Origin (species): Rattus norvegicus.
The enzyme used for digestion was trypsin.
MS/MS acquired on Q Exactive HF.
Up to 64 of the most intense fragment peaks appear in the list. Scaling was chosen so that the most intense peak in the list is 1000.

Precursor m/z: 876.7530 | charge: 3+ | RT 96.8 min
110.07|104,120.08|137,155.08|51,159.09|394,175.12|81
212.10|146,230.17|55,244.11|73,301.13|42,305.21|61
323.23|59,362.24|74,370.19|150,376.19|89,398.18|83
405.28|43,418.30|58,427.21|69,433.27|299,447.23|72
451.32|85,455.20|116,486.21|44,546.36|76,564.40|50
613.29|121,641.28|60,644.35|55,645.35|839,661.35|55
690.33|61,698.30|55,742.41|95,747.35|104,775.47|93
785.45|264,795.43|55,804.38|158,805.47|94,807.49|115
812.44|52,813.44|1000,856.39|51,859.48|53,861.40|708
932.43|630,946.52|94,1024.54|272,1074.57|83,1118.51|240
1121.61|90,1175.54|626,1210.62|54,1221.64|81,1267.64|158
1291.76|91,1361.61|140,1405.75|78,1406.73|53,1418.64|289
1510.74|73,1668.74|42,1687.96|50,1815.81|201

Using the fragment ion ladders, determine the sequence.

The neutral mass is 2627.237 Da for the 3+ precursor at m/z 876.7530.

The y series goes from the C-terminus, and its starting value is water plus a proton (19.018):
y1 175.12: +156.10 = R
y? 376.19: +201.07 = tentatively N + S, order unknown
y? 447.23: +71.04 = A
y? 690.33: +243.10 = tentatively D + Q, or E + N, or G + W, order unknown
y? 747.35: +57.02 = G
y? 804.38: +57.03 = G
y? 861.40: +57.02 = G
y? 932.43: +71.03 = A
y? 1118.51: +186.08 = W
y? 1175.54: +57.03 = G
y? 1361.61: +186.07 = W
y? 1418.64: +57.03 = G
y? 1815.81: +397.17 = a gap of unknown composition
Last y ion to MH+: 812.43 = a gap of unknown composition

b ions, from the N-terminus, starting at a proton (1.007):
b1 362.24: +361.23 = G with the terminal +304.21
b2 433.27: +71.03 = A
b4 645.35: +212.08 = tentatively D + P, order unknown
b5 742.41: +97.06 = P
b6 813.44: +71.03 = A
b? 1024.54: +211.10 = tentatively N + P, order unknown
b? 1210.62: +186.08 = W
b? 1267.64: +57.02 = G
b? 1510.74: +243.10 = tentatively D + Q, or E + N, or G + W, order unknown

Partial sequence: [+304.2071]-GA(212.08 Da)PA(211.10 Da)WGWGWAGGG(243.10 Da)A(201.07 Da)R.

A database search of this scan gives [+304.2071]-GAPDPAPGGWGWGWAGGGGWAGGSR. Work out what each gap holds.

212.08: PD, 212.080 by calculation
211.10: PGG, 211.096 by calculation
243.10: GW, 243.101 by calculation
201.07: GGS, 201.075 by calculation
Peptide mass: 2627.238 Da (calculated).

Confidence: firm, 99%
Annotation:
ion	m/z
int. PG	155.08
immonium W	159.09
y1	175.12
int. PGG	212.10
int. GW	244.11
int. GGW	301.13
tag ion	305.21
b1	362.24
y4	376.19
int. PGGW	398.18
a2	405.28
b2	433.27
y5	447.23
int. PGGWG	455.20
int. PGGWGW	641.28
b4	645.35
y7	690.33
b5	742.41
y8	747.35
a6	785.45
b6-H2O	795.43
y9	804.38
b6	813.44
y10	861.40
y11	932.43
b9	1024.54
y12	1118.51
y13	1175.54
b10	1210.62
b11	1267.64
y14	1361.61
y15	1418.64
b13	1510.74
y19	1815.81